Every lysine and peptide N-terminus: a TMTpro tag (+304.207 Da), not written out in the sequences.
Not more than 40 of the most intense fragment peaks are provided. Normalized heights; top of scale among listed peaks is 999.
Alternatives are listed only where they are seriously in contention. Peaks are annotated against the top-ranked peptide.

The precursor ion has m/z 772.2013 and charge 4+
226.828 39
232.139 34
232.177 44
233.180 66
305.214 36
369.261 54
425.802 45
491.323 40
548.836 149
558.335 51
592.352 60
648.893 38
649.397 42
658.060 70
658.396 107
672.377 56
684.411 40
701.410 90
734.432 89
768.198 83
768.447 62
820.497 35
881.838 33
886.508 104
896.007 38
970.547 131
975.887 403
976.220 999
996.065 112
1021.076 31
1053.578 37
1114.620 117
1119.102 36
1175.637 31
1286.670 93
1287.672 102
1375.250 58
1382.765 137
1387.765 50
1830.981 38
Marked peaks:
ion	m/z
y(2)	232.139
y(6)	558.335
y(7)	672.377
y(9)	886.508
y(11)	1114.620
y(13)	1286.670
b(1)++	369.261
b(2)++	425.802
b(3)++	491.323
b(4)++	548.836
b(5)++	592.352
b(6)++	648.893
b(7)++	684.411
b(10)+++	658.060
tag ion	305.214
b(6)++ iso1	649.397
b(10)+++ iso1	658.396
y(13) iso1	1287.672
Proposed peptides:
  KLMDSIAKGDEVLTNGGLVGR [confident, 99%]
Modifications: only the fixed ones
Elemental formula: C116[13C]21H236N30[15N]6O40S
Calculated monoisotopic mass: 3084.7787 Da
Share of listed intensity explained: 32%
Bond coverage: 13 of 20
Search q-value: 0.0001
Order taken from the database: G9-D10, E11-V12, L13-T14, G16-V19, G20-R21

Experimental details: Digestion of the proteins employed trypsin. Mass spectrometer: Orbitrap Fusion Lumos.